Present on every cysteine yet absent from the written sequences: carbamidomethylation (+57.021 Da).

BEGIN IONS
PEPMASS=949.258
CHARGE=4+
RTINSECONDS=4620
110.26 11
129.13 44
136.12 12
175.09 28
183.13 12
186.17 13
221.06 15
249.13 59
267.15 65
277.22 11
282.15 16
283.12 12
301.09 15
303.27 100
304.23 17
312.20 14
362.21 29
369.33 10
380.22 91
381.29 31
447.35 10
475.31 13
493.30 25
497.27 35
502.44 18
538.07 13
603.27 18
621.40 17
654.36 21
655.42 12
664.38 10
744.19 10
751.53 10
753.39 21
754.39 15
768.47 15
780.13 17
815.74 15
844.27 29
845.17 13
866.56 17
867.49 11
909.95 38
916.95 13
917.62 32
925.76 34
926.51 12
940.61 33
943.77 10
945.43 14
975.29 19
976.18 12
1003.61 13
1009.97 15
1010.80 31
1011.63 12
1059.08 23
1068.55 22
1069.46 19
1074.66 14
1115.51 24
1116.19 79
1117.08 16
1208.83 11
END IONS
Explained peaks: 175.09 (y1), 303.27 (y2), 654.36 (y5), 753.39 (y6), 866.56 (y7), 1003.61 (y8), 502.44 (y8++), 1074.66 (y9), 538.07 (y9++), 780.13 (y15++), 925.76 (y18++), 975.29 (y19++), 1010.80 (y20++), 1115.51 (y22++), 909.95 (y27+++), 267.15 (b2), 380.22 (b3), 493.30 (b4), 621.40 (b5), 768.47 (b6), 1068.55 (b10), 249.13 (b2-H2O), 362.21 (b3-H2O), 475.31 (b4-H2O), 603.27 (b5-H2O), 844.27 (y25+++ or y17++), 136.12 (immonium Y), 381.29 (b3 M+1), 867.49 (y7 M+1)
Leading candidate: EHLIQFGGGEPVDGKPIAVYGAGTGLGVAHLVHVDKR
Conf.: secure
Could also be: none found
Modifications: none
Theoretical neutral mass: 3793.0064 Da
Matched intensity: 58%
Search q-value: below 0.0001
Observed mass: 3793.003 Da

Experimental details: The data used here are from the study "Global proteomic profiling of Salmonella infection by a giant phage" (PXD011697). Experimental condition: organism: Salmonella enterica serovar Typhimurium; material: cells; medium: M9CA medium with glucose. Digest: trypsin. The experiment used Orbitrap Fusion Lumos as its mass spectrometer. Fragment m/z values are accurate only to about 0.5.